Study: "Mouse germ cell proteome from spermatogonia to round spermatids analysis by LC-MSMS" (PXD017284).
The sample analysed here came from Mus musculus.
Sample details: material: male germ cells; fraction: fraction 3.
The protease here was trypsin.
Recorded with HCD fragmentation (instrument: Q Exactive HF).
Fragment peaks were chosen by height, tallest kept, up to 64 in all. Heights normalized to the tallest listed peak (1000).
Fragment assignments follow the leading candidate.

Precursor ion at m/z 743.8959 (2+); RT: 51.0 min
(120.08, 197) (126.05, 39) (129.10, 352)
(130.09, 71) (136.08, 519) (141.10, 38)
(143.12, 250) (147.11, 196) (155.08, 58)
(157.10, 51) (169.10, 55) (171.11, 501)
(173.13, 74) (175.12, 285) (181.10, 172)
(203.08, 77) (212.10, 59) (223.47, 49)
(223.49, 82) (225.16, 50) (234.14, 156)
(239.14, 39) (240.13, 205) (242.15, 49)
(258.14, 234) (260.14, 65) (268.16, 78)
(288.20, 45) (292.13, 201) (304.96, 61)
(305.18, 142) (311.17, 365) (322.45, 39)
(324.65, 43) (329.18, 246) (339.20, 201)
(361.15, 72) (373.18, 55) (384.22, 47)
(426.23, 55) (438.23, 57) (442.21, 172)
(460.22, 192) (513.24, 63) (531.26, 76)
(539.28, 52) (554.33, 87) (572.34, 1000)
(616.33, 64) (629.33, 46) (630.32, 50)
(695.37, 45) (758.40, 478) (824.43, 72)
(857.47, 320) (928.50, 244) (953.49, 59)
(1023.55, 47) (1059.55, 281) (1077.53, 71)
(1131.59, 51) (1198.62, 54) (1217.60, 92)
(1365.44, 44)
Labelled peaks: 129.10 = y1-H2O; 130.09 = y1-NH3; 143.12 = a2; 147.11 = y1; 155.08 = internal PG; 157.10 = internal VG; 171.11 = b2; 203.08 = internal AM; 234.14 = y2; 240.13 = internal AVS-H2O; 242.15 = internal GLA; 258.14 = internal AVS; 268.16 = internal PGL; 305.18 = y3; 329.18 = internal AVSA; 339.20 = b4-H2O; 361.15 = internal SAMA; 426.23 = internal PGLAS; 554.33 = y6-H2O; 572.34 = y6; 630.32 = b7; 758.40 = y8; 857.47 = y9; 928.50 = y10; 1059.55 = y11; 1217.60 = y13
Putative peptide: VAVSAMAVGEPGLASK, 99%
PTMs: none | Mass error: -6.0 ppm | Cleavages seen: 10 of 15 | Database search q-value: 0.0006 | Protein: E1A-binding protein p400 (Ep400, Q8CHI8) | Precursor neutral mass: 1485.777 Da